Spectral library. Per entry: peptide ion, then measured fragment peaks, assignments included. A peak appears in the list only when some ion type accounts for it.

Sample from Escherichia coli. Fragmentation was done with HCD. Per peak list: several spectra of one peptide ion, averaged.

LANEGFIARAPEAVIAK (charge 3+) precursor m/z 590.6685
	828.96, 54% (y16^2+)
	793.44, 81% (y15^2+)
	784.93, 10% (y15-17^2+)
	736.42, 29% (y14^2+)
	671.90, 65% (y13^2+)
	643.39, 12% (y12^2+)
	569.86, 18% (y11^2+)
	513.31, 17% (y10^2+)
	331.24, 33% (y3)
	299.17, 14% (b3)
	218.15, 72% (y2)
	200.14, 23% (y2-18)
	185.13, 55% (b2)
	157.13, 100% (a2)
	147.11, 60% (y1)
	130.09, 33% (y1-17)
	129.10, 63% (y1-18)
Estimated probability: 99%